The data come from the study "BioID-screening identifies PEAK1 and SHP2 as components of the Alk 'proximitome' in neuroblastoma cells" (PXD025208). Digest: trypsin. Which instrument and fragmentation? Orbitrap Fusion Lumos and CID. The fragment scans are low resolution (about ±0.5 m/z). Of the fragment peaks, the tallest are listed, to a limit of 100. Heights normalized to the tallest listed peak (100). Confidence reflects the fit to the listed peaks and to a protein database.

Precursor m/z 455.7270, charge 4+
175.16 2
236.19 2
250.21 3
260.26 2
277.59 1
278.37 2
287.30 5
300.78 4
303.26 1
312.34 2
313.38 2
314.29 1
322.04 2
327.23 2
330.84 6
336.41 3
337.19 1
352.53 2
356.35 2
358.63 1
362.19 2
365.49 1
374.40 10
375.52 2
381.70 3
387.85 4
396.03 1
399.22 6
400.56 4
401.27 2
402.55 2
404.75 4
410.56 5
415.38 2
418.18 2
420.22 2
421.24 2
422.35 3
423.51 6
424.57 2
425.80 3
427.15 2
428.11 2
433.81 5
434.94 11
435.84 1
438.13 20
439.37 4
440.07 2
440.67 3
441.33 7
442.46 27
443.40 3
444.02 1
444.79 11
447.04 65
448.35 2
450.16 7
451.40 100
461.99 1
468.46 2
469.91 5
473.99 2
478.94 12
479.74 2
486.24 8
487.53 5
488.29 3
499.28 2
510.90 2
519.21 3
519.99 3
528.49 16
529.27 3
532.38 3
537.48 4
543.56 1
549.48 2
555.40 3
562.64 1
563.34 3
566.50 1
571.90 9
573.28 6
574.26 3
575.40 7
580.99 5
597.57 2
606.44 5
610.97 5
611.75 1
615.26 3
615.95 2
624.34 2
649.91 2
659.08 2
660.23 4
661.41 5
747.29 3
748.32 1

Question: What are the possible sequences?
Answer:
1. (+304.21)-GHTAESSVSSSSSHR: 0.99

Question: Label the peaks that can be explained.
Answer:
mz,ion
374.40,y7^2
399.22,y3
451.40,precursor-18^4
478.94,b7-18^2
486.24,y4
528.49,b8-18^2
571.90,b9-18^2
573.28,y5
574.26,y5 isotope
660.23,y6
747.29,y7
748.32,y7 isotope

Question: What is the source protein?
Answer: Ankyrin repeat and SAM domain-containing protein 6 (ANKS6, Q68DC2), residues 745 to 759.

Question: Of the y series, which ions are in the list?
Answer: y3, y4, y5, y6 and y7.